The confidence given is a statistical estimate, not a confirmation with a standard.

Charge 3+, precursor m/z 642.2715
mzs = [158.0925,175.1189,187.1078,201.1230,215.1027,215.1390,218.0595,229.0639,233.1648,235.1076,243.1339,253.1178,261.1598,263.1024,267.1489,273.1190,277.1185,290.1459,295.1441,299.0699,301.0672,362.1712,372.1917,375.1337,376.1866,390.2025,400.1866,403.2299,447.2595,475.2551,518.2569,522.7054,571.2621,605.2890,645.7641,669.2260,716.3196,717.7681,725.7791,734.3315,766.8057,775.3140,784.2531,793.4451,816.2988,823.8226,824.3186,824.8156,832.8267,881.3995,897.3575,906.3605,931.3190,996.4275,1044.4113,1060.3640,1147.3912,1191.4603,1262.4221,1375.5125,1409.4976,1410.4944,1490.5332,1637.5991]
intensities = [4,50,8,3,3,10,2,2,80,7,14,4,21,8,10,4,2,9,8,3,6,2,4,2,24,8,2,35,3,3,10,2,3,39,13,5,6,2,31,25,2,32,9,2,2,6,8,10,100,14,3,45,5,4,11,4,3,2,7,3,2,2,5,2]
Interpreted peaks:
832.8267 → y14++
233.1648 → a2+
175.1189 → y1+
906.3605 → y15++
605.2890 → y5+
403.2299 → y3+
775.3140 → y13++
725.7791 → y12++
734.3315 → y6+
376.1866 → b3+
261.1598 → b2+
881.3995 → y7+
645.7641 → y11++
1044.4113 → b9+
518.2569 → y4+
824.8156 → y14-NH3++ isotope
290.1459 → y2+
824.3186 → y14-NH3++
263.1024 → internal FD
187.1078 → internal DV-CO
235.1076 → internal FD-CO
716.3196 → y6-H2O+
823.8226 → y14-H2O++
273.1190 → y2-NH3+
158.0925 → y1-NH3+
897.3575 → y15-H2O++
447.2595 → a4+
215.1027 → internal DV
475.2551 → b4+
362.1712 → internal FDV
766.8057 → y13-NH3++
218.0595 → internal C[Carbamidomethyl]G
375.1337 → internal DVC[Carbamidomethyl]
277.1185 → internal FE
Sequence: LFDVC[Carbamidomethyl]GSQDFESDLDR with a sodium ion in place of a proton (+21.982 Da); the site is not settled
Conf.: 0.90
Protein: DNA repair protein RAD50 (RAD50, Q92878)
Position in protein: 629-644
Organism: Homo sapiens
Neutral mass: 1923.793 Da

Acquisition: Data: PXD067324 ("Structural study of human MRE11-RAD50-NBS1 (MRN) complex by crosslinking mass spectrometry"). The biological source of the sample is Homo sapiens. The peptides result from digestion with trypsin. Analysis was carried out on Orbitrap Exploris 480. These are deconvoluted peaks, so an ion of higher charge, the precursor included, can appear at its 1+ m/z.